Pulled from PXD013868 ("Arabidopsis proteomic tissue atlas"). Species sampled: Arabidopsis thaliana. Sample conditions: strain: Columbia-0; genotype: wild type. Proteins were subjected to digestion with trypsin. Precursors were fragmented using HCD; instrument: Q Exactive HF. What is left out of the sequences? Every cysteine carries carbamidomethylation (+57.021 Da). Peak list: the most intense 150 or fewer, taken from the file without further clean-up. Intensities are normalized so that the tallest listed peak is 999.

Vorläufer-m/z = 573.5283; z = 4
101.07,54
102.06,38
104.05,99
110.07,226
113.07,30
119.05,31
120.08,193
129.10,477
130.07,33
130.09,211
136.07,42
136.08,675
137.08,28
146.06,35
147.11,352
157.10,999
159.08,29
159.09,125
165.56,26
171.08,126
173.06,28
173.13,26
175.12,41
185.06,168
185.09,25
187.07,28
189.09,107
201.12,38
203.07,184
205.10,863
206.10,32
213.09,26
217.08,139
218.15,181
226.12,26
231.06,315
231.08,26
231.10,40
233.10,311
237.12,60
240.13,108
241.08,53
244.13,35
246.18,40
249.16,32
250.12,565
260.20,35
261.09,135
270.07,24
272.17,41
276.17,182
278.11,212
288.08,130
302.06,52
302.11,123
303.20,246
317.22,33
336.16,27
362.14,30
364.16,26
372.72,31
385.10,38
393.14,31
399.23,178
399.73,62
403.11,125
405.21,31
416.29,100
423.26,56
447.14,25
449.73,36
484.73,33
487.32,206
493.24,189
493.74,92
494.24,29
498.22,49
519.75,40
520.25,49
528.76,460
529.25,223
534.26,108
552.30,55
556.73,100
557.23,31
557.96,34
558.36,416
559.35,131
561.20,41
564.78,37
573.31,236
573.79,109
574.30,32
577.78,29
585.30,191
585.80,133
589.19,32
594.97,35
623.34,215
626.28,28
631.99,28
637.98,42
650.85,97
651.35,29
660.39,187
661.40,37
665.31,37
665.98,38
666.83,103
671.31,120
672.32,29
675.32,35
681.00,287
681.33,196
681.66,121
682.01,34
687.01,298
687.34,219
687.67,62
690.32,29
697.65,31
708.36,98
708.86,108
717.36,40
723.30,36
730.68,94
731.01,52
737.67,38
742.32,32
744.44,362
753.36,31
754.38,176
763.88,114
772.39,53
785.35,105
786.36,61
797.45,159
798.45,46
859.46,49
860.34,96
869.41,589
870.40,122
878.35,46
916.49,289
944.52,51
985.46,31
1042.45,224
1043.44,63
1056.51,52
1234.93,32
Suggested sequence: TMEEEKQDGGELFHTIEVAK
Confidence: very strong, 99%
Not ruled out: none in contention
Theoretical neutral mass: 2290.0787 Da
Share of listed intensity explained: 29%
Cleavages seen: 14 of 19
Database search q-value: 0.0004
Labelled peaks:
101.07  imm Q
102.06  imm E
104.05  imm M
110.07  imm H
120.08  imm F
129.10  y1-H2O
130.09  y1-NH3
147.11  y1
201.12  y2-NH3
205.10  a2
206.10  a2 M+1
218.15  y2
233.10  b2
317.22  y3
362.14  b3
399.23  y7++
399.73  y7++ M+1
557.96  y15+++
559.35  y5
650.85  y12++
651.35  y12++ M+1
660.39  y6
661.40  y6 M+1
687.01  y18+++
687.34  y18+++ M+1
687.67  y18+++ M+2
708.36  y13++
708.86  y13++ M+1
730.68  y19+++
731.01  y19+++ M+1
763.88  y14-NH3++
772.39  y14++
797.45  y7
798.45  y7 M+1
944.52  y8
Further peaks fit a co-eluting peptide: DDGDWAAIGVK, charge 2, m/z 573.78; its peaks: b2 231.06, y2 246.18, b3 288.08, y3 303.20, b4 403.11, y4 416.29, y5 487.32, y6 558.36, b5 589.19, y7 744.44, y8 859.46, y9 916.49